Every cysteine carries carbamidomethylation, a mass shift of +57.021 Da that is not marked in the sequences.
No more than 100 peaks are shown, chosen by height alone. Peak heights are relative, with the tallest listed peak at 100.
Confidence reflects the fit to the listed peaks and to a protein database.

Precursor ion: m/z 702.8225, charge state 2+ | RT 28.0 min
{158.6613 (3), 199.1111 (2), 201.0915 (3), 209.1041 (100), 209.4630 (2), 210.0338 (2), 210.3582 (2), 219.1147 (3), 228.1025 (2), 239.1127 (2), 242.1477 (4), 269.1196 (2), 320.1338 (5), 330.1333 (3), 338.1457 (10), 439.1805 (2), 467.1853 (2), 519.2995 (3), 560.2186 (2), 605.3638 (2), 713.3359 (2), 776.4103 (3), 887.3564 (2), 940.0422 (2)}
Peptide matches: {"HAEEYGAETLER": "45%", "something unlisted": "55%"}
Measured neutral mass: 1403.630 Da
Marked peaks:
* 209.1041 = b2
* 320.1338 = b3-H2O
* 338.1457 = b3
* 467.1853 = b4
* 887.3564 = b8

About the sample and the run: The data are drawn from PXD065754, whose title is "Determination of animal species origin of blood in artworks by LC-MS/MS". The sample: extract: tryptic peptide digest. Peptides were generated by digestion with trypsin. The instrument was timsTOF HT.